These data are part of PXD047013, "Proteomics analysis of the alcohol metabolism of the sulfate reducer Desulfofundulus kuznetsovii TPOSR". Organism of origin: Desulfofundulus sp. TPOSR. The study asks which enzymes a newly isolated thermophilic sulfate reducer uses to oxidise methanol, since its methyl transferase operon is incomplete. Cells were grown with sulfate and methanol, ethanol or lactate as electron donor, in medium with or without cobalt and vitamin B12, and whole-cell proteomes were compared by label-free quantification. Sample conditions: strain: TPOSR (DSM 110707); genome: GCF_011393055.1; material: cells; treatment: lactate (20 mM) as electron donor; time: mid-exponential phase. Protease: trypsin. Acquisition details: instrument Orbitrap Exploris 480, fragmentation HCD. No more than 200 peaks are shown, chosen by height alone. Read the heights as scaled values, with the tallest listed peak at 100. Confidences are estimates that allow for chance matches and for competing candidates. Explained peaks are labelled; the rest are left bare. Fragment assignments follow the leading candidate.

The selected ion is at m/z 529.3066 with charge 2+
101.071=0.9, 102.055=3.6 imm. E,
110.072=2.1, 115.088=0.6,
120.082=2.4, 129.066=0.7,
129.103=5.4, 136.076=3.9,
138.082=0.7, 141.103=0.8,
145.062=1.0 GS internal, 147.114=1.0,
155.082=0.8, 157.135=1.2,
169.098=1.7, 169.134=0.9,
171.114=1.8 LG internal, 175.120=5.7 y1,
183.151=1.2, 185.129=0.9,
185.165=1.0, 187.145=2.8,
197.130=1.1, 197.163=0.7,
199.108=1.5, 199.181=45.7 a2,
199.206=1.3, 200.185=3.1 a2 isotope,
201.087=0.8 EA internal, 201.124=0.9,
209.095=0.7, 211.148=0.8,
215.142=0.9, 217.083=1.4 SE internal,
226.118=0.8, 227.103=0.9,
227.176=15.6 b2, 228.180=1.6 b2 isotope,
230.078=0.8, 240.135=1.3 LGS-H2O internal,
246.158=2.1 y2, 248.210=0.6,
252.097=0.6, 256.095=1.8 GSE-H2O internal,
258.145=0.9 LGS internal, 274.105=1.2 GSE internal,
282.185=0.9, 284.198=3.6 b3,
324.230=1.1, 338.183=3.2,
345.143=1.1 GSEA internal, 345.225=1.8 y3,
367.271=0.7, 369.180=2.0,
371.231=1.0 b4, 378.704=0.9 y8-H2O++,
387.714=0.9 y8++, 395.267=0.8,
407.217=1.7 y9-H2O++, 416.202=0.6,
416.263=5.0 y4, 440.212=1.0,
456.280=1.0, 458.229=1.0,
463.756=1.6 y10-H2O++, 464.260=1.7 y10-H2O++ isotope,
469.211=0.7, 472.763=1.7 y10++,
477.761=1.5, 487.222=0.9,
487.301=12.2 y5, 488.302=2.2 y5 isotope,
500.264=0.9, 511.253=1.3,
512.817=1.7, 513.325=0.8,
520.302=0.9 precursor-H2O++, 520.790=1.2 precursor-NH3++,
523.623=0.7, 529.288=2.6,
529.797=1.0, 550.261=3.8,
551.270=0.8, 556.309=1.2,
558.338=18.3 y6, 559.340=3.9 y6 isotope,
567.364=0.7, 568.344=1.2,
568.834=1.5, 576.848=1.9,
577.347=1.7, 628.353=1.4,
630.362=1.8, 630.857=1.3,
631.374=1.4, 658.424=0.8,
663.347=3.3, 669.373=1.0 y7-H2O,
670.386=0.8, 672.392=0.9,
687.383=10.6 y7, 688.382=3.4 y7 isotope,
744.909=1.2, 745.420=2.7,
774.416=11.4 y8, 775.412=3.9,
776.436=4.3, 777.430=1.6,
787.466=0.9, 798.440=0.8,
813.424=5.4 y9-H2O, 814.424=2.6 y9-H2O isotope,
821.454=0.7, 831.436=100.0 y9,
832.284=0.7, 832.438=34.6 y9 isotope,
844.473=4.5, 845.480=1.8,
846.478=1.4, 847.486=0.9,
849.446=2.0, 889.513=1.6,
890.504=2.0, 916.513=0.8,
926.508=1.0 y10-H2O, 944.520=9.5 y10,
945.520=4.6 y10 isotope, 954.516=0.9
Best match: LLGSEAAAVAR
Probability: 99%
Modifications: none
Formula: C45H80N14O15
Calculated monoisotopic mass: 1056.5928 Da
Precursor error: +5.6 ppm
Bonds covered: 10 of 10
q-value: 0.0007
Protein: CoA-binding protein (GFC01_05605, A0A6N7IP32)
Residues: 487-497
Termini: one end was not made by the enzyme